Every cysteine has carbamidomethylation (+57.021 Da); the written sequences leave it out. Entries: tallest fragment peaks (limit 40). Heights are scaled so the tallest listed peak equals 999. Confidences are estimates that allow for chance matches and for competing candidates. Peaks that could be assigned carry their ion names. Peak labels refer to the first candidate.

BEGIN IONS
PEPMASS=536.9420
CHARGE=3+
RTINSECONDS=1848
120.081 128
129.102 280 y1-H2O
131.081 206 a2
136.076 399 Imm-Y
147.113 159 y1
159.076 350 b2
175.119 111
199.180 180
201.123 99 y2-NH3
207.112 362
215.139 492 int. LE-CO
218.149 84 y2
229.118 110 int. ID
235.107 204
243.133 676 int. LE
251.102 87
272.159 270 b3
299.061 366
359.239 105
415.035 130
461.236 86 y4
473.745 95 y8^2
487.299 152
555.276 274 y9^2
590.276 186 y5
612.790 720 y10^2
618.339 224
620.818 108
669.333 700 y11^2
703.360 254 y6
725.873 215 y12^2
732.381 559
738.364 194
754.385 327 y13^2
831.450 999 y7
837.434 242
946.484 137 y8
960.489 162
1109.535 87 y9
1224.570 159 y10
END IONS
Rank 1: TGLIDYDKLEENAK (0.99)
Chemical formula: C70H113N17O26
Share of listed intensity explained: 69%
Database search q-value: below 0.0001
Protein match: Serine hydroxymethyltransferase (NEZAVI_LOCUS2995, A0A9P0H211)
Residues: 192-205
Organism: Nezara viridula
Neutral mass: 1607.804 Da
Order taken from the database: E11-N12

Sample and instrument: Source species: Nezara viridula. Salivary glands from four mature females dissected, crushed and sonicated in extraction buffer; reduced, alkylated, cleaned up with a 2D Clean-Up Kit, digested in solution with trypsin; LC-MS/MS on Q Exactive Plus, positive ion mode. Conditions of this sample: material: salivary glands; sex and stage: mature female; extract: soluble protein extract, trypsin digest. Peptides were produced with trypsin as the protease. For these measurements the instrument was Q Exactive Plus.